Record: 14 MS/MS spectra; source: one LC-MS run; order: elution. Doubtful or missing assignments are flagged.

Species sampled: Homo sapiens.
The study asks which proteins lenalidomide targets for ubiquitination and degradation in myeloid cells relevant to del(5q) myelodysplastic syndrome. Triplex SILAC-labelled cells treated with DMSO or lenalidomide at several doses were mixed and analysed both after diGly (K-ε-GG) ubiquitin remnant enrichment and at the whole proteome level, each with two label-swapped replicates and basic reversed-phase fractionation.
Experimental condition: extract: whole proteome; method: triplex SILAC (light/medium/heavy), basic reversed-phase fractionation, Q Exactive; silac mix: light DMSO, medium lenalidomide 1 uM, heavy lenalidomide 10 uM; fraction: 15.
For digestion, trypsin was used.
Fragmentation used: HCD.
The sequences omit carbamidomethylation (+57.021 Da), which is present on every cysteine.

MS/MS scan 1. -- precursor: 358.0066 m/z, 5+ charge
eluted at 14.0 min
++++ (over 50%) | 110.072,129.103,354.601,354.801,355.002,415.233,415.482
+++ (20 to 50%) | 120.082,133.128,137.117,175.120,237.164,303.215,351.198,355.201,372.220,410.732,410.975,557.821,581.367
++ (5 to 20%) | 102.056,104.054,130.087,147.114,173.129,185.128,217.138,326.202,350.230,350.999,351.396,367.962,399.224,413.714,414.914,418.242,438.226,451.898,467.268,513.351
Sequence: KGDKDKQDRIEGLKR, probability 90%
Protein's organism: Homo sapiens
Ion assignments: 102.056 [imm E]; 175.120 [y1]; 237.164 [y4^2]; 303.215 [y2]; 354.601 [prec-NH3^5]; 354.801 [prec-NH3^5+i]; 355.002 [prec-NH3^5+2i]; 355.201 [prec-NH3^5+3i]; 372.220 [y9^3]; 414.914 [y10^3]; 557.821 [y9^2]

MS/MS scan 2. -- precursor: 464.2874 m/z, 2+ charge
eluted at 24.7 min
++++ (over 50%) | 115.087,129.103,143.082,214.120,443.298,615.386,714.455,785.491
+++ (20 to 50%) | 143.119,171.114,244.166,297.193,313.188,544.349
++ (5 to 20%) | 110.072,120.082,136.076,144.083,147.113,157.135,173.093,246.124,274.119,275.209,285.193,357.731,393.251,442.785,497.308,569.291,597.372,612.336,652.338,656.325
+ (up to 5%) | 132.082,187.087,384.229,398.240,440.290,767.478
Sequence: (carb)-VAVATPAKK, probability 99%
Protein's organism: Homo sapiens
Ion assignments: 115.087 [a1]; 129.103 [y1-H2O]; 143.082 [b1]; 143.119 [internal AV-CO]; 147.113 [y1]; 171.114 [internal AV]; 173.093 [internal AT]; 214.120 [b2]; 275.209 [y2]; 285.193 [a3]; 297.193 [internal PAK]; 313.188 [b3]; 357.731 [y7^2]; 384.229 [b4]; 393.251 [y8^2]; 398.240 [internal TPAK]; 443.298 [y4]; 544.349 [y5]; 597.372 [y6-H2O]; 615.386 [y6]; 714.455 [y7]; 767.478 [y8-H2O]; 785.491 [y8]

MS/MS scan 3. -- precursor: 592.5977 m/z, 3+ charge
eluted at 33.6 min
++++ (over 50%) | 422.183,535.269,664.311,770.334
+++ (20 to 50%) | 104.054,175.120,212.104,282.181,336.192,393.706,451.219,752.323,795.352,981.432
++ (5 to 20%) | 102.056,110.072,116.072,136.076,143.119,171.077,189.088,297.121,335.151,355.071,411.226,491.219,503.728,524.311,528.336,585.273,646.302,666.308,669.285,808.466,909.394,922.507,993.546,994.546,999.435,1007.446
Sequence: ISDHSETPNMELSCR, probability 99%
Protein's organism: Homo sapiens
Ion assignments: 102.056 [imm E]; 104.054 [imm M]; 110.072 [imm H]; 175.120 [y1]; 212.104 [internal PN]; 335.151 [y2]; 422.183 [y3]; 491.219 [b9^2]; 503.728 [y8^2]; 535.269 [y4]; 585.273 [internal PNMEL]; 646.302 [y5-H2O]; 664.311 [y5]; 669.285 [b6]; 752.323 [b7-H2O]; 770.334 [b7]; 795.352 [y6]; 909.394 [y7]; 981.432 [b9]

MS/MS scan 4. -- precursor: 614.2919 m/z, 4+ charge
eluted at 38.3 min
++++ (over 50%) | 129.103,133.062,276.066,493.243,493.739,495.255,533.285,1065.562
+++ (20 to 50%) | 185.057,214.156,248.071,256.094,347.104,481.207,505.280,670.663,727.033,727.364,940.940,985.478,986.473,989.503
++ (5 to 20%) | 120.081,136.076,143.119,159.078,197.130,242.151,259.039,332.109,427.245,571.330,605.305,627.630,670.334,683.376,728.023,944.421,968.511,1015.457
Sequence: DCAVKPCQSDEVPDGIKSASYK, probability 90%
Protein's organism: Homo sapiens
Ion assignments: 129.103 [y1-H2O]; 136.076 [imm Y]; 248.071 [a2]; 276.066 [b2]; 332.109 [internal SDE]; 347.104 [b3]; 427.245 [y8^2]; 533.285 [y10^2]; 627.630 [y17^3]; 670.334 [y18^3]; 670.663 [y18^3+i]; 683.376 [y6]; 727.033 [y20^3]; 727.364 [y20^3+i]; 940.940 [y17^2]; 968.511 [y9]; 1065.562 [y10]

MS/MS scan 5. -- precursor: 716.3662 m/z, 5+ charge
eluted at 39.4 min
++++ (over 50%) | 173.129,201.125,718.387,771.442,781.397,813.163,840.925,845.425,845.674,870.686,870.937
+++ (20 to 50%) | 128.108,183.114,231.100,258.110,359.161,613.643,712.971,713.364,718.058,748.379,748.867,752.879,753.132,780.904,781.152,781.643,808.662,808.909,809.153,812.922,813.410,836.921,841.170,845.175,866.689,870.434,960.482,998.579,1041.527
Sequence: VTEQIQEANDKNLQKHDDSSEVANIEERPIK, probability 60%
Ion assignments: 173.129 [a2]; 183.114 [b2-H2O]; 201.125 [b2]; 359.161 [internal TEQ]; 613.643 [y16^3]; 712.971 [prec-NH3^5]; 771.442 [y6]; 870.434 [b15^2]; 960.482 [y25^3]; 998.579 [y8]

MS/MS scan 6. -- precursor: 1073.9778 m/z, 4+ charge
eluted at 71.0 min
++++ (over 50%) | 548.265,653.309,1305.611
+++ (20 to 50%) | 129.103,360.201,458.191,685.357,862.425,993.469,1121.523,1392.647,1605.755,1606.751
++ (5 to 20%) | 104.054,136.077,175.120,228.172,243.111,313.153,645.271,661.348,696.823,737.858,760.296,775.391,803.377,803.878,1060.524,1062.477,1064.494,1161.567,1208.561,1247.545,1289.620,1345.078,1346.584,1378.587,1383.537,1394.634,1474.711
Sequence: KVPGSSEPFMTQGQMPNSSMQDMYNQSPSGAMSNLGMGQR, probability 90%
Protein's organism: Homo sapiens
Ion assignments: 104.054 [imm M]; 136.077 [imm Y]; 175.120 [y1]; 228.172 [b2]; 243.111 [internal NQ]; 313.153 [internal QSP]; 360.201 [y3]; 458.191 [internal PGSSE]; 548.265 [y5]; 645.271 [internal PNSSMQ]; 653.309 [y13^2]; 661.348 [y6]; 685.357 [b7]; 696.823 [y14^2]; 737.858 [b14^2]; 775.391 [y7]; 803.377 [b15^2]; 803.878 [b15^2+i]; 862.425 [y8]; 993.469 [y9]; 1060.524 [b10]; 1064.494 [y10]; 1121.523 [y11]; 1161.567 [b11]; 1208.561 [y12]; 1289.620 [b12]; 1305.611 [y13]; 1378.587 [b25-NH3^2]; 1392.647 [y14]; 1474.711 [b14]; 1605.755 [b15]; 1606.751 [b15+i]

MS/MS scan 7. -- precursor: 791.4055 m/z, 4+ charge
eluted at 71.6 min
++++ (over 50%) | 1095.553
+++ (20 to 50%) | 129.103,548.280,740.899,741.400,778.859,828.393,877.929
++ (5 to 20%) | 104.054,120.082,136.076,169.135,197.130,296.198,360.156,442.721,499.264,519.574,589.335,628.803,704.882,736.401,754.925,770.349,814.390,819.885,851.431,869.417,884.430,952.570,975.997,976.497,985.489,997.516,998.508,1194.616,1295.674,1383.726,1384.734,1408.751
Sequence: MKETAHSVLGSDANDVVITVPFDFGEKQK, probability 90%
Protein's organism: Homo sapiens
Ion assignments: 104.054 [imm M]; 120.082 [imm F]; 129.103 [y1-H2O]; 169.135 [internal VP-CO]; 197.130 [internal VP]; 360.156 [internal PFD]; 442.721 [b8^2]; 499.264 [b9^2]; 519.574 [b15^3]; 548.280 [y9^2]; 589.335 [y5]; 628.803 [b12^2]; 704.882 [y12^2]; 736.401 [y6]; 770.349 [b15-NH3^2]; 778.859 [b15^2]; 819.885 [b16-NH3^2]; 828.393 [b16^2]; 851.431 [y7]; 869.417 [b17-NH3^2]; 877.929 [b17^2]; 884.430 [b8]; 975.997 [b19-H2O^2]; 976.497 [b19-H2O^2+i]; 997.516 [b9]; 998.508 [y8]; 1095.553 [y9]; 1194.616 [y10]; 1295.674 [y11]; 1408.751 [y12]

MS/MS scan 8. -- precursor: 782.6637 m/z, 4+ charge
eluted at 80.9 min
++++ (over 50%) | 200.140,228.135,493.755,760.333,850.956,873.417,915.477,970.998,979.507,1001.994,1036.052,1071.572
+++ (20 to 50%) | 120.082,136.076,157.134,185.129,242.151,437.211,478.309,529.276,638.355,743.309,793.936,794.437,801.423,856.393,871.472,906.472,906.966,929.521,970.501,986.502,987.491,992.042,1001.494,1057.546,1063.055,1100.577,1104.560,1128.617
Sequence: NLCTEAALLALQENGLDATTVKQEHFLK, probability 90%
Protein's organism: Homo sapiens
Ion assignments: 120.082 [imm F]; 157.134 [internal AL-CO]; 185.129 [internal AL]; 200.140 [a2]; 228.135 [b2]; 242.151 [internal LQ]; 743.309 [b7-NH3]; 760.333 [b7]; 793.936 [y14^2]; 794.437 [y14^2+i]; 801.423 [y6]; 850.956 [y15^2]; 856.393 [b8-NH3]; 873.417 [b8]; 906.472 [y16-H2O^2]; 906.966 [y16-NH3^2]; 915.477 [y16^2]; 929.521 [y7]; 970.501 [y17-H2O^2]; 970.998 [y17-NH3^2]; 979.507 [y17^2]; 986.502 [b9]; 1036.052 [y18^2]; 1057.546 [b10]; 1063.055 [y19-NH3^2]; 1071.572 [y19^2]

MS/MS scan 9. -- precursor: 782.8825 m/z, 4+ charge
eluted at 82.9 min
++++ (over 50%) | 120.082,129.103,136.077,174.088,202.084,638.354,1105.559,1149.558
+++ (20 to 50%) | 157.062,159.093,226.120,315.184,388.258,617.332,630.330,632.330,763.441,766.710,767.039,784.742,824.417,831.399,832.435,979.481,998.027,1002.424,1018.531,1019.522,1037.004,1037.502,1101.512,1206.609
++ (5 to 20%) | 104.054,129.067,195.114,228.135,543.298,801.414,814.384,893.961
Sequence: NSSDWKIPQDGDYEFLKSWTVEDLQK, probability 90%
Protein's organism: Homo sapiens
Ion assignments: 120.082 [imm F]; 129.103 [y1-H2O]; 136.077 [imm Y]; 159.093 [imm W]; 174.088 [a2]; 202.084 [b2]; 226.120 [internal PQ]; 315.184 [internal WK]; 388.258 [y3]; 543.298 [internal DWKI]; 617.332 [y10^2]; 632.330 [y5]; 766.710 [y19^3]; 767.039 [y19^3+i]; 814.384 [b7-NH3]; 831.399 [b7]; 979.481 [y16^2]; 1018.531 [y8]; 1037.004 [y17^2]; 1037.502 [y17^2+i]; 1105.559 [y9]; 1149.558 [y19^2]

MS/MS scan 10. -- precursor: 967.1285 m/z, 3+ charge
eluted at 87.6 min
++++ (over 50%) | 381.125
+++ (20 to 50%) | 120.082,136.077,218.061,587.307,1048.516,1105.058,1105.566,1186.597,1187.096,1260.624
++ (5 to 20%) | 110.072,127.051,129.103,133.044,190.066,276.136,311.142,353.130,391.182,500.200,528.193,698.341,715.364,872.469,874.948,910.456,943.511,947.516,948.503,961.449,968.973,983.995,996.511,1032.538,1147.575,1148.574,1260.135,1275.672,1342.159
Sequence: CGYFYLEFAETGSVKDFGIQPVEDK, probability 99%
Protein's organism: Homo sapiens
Ion assignments: 120.082 [imm F]; 129.103 [y1-H2O]; 133.044 [a1]; 136.077 [imm Y]; 190.066 [a2]; 218.061 [b2]; 311.142 [internal YF]; 353.130 [a3]; 381.125 [b3]; 391.182 [y3]; 500.200 [a4]; 528.193 [b4]; 587.307 [y5]; 698.341 [y6-NH3]; 715.364 [y6]; 874.948 [y16^2]; 910.456 [y17^2]; 961.449 [prec-NH3^3]; 983.995 [y18^2]; 1032.538 [y9]; 1048.516 [y19^2]; 1105.058 [y20^2]; 1105.566 [y20^2+i]; 1147.575 [y10]; 1148.574 [y10+i]; 1186.597 [y21^2]; 1187.096 [y21^2+i]; 1260.135 [y22^2]; 1275.672 [y11]

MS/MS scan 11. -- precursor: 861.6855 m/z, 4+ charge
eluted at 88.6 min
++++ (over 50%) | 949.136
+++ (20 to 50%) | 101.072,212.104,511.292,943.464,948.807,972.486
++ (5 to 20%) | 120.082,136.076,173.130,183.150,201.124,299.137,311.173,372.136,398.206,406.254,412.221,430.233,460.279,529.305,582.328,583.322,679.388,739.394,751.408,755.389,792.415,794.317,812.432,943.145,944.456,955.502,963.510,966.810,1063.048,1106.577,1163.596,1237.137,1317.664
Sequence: LSQTVAPNCFNSSINNIHEMEIQLKDALEK, probability 90%
Protein's organism: Homo sapiens
Ion assignments: 101.072 [imm Q]; 120.082 [imm F]; 173.130 [a2]; 201.124 [b2]; 212.104 [internal PN]; 311.173 [b3-H2O]; 372.136 [internal PNC]; 412.221 [b4-H2O]; 430.233 [b4]; 460.279 [y4]; 511.292 [b5-H2O]; 529.305 [b5]; 582.328 [b6-H2O]; 583.322 [b6-NH3]; 679.388 [b7-H2O]; 792.415 [y13^2]; 948.807 [y24^3]; 949.136 [y24^3+i]; 972.486 [y25^3]; 1063.048 [y18^2]; 1106.577 [y19^2]; 1163.596 [y20^2]; 1237.137 [y21^2]

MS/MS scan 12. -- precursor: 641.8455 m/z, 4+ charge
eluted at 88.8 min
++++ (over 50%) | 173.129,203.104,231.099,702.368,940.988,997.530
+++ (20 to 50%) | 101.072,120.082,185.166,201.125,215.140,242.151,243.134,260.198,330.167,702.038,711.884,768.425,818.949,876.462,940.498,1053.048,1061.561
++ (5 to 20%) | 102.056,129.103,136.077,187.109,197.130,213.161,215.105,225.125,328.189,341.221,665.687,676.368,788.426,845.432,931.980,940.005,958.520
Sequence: TEVIQLEDTLAQVRKEYEMLR, probability 99%
Ion assignments: 101.072 [imm Q]; 102.056 [imm E]; 136.077 [imm Y]; 185.166 [internal VI-CO]; 197.130 [internal TL-H2O]; 203.104 [a2]; 213.161 [internal VI]; 215.140 [internal TL]; 225.125 [internal LE-H2O]; 231.099 [b2]; 242.151 [internal IQ]; 243.134 [internal LE]; 330.167 [b3]; 341.221 [internal VIQ]; 676.368 [y10^2]; 711.884 [y11^2]; 768.425 [y12^2]; 818.949 [y13^2]; 876.462 [y14^2]; 931.980 [y15-H2O^2]; 940.988 [y15^2]; 997.530 [y16^2]; 1053.048 [y17-NH3^2]; 1061.561 [y17^2]

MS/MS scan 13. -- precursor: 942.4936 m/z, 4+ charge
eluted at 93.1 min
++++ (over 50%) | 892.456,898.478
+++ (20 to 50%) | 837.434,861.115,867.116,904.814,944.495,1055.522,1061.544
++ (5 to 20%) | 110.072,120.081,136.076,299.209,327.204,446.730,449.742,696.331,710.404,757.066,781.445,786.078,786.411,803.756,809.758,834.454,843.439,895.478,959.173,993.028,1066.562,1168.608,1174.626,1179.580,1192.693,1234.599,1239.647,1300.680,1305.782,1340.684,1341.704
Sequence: VGGLVFHAIGQLLPHQMADFHSATALYPVGYEATR, probability 90%
Protein's organism: Homo sapiens
Ion assignments: 110.072 [imm H]; 120.081 [imm F]; 136.076 [imm Y]; 299.209 [a4]; 327.204 [b4]; 446.730 [y8^2]; 696.331 [y6]; 710.404 [b7]; 757.066 [b21^3]; 781.445 [b8]; 786.078 [b22^3]; 786.411 [b22^3+i]; 809.758 [b23^3]; 843.439 [b24^3]; 867.116 [b25^3]; 892.456 [y8]; 904.814 [b26^3]; 959.173 [b27^3]; 993.028 [b19^2]; 1055.522 [y9]; 1066.562 [b20^2]; 1168.608 [y10]; 1192.693 [b12]; 1239.647 [y11]; 1305.782 [b13]; 1340.684 [y12]

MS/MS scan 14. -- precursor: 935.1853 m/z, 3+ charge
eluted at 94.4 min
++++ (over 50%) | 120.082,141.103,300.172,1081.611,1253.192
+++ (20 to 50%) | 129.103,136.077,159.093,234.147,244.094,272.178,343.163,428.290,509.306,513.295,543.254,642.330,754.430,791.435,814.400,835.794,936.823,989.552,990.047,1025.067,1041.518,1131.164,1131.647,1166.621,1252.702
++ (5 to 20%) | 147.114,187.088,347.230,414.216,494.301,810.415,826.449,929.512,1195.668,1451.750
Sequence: LWNEVLASLKDRPASGSPFQLFLSK, probability 90%
Protein's organism: Homo sapiens
Ion assignments: 120.082 [imm F]; 129.103 [y1-H2O]; 147.114 [y1]; 159.093 [imm W]; 234.147 [y2]; 244.094 [internal NE]; 272.178 [a2]; 300.172 [b2]; 343.163 [internal NEV]; 347.230 [y3]; 414.216 [b3]; 494.301 [y4]; 543.254 [b4]; 642.330 [b5]; 826.449 [b7]; 929.512 [prec-NH3^3]; 989.552 [y18^2]; 990.047 [y18^2+i]; 1025.067 [y19^2]; 1081.611 [y20^2]; 1195.668 [y22^2]